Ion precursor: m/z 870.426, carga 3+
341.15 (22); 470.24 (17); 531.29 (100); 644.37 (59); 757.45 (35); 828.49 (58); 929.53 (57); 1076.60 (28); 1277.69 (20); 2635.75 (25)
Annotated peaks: 531.29: y5 | 644.37: y6 | 828.49: y8 | 929.53: y9 | 757.45: y7 | 1076.60: y10 | 1277.69: y12 | 470.24: b4-H2O
Hits:
1. WTTVQNDPQDFNSFTALLGIADR | 0.90
Formula: C116H173N31O38 | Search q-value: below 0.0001 | Protein: Suppressor of forked domain-containing protein (CHLRE_16g670300v5, A0A2K3CUA0) | Precursor neutral mass: 2608.256 Da | Stretches of unproven order: W1-F11, N12-S13, G19-R23

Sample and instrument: Source species: Chlamydomonas reinhardtii. Sample conditions: material: soluble secretome of mating gametes; extract: SDS-PAGE gel slice, tryptic digest. Peptides were produced with trypsin as the protease. The instrument used was Orbitrap Fusion.